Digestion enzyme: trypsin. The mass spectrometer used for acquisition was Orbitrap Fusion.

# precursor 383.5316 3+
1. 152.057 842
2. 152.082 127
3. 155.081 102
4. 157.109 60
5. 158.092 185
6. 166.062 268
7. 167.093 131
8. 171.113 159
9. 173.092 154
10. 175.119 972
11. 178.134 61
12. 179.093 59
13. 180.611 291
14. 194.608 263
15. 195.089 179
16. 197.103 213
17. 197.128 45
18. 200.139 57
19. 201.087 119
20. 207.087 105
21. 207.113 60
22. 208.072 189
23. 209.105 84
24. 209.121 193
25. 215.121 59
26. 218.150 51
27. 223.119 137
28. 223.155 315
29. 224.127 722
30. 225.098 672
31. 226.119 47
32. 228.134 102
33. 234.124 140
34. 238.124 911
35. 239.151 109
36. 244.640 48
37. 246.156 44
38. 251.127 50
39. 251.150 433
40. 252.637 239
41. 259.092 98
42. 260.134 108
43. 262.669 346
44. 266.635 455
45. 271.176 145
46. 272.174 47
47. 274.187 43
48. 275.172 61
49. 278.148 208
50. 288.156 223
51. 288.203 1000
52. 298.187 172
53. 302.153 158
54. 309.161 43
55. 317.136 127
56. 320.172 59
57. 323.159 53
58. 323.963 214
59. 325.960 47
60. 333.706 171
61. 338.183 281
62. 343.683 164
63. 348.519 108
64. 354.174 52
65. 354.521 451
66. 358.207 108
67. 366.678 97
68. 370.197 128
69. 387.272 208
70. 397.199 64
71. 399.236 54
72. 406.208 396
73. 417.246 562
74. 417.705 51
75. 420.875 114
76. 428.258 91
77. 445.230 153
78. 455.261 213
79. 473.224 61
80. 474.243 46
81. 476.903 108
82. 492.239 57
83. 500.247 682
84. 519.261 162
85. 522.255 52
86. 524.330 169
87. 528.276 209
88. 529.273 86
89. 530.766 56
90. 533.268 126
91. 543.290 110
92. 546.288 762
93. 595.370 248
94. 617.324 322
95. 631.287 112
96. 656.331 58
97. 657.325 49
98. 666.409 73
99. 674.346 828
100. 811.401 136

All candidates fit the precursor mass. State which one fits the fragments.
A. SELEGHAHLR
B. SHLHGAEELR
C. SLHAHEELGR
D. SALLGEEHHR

(B)
b and y ions matched in the spectrum: 2 for A, 14 for B, 6 for C and 1 for D.

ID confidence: almost certain, 99%
Identified fragments: y1-H2O 157.109 | y1-NH3 158.092 | internal HG-CO 167.093 | internal AE-CO 173.092 | y1 175.119 | internal HG 195.089 | a2 197.103 | internal AE 201.087 | b2-H2O 207.087 | internal HL-CO 223.155 | b2 225.098 | b4^2 238.124 | internal HL 251.150 | internal EE 259.092 | b5^2 266.635 | y2-NH3 271.176 | y2 288.203 | b6^2 302.153 | b3-H2O 320.172 | b3 338.183 | y9^3 354.521 | b7^2 366.678 | y7-H2O^2 397.199 | y3-H2O 399.236 | y7^2 406.208 | y3 417.246 | internal HLHG 445.230 | y4-H2O 528.276 | y4 546.288 | y5 617.324 | y6-H2O 656.331 | y6-NH3 657.325 | y6 674.346 | y7 811.401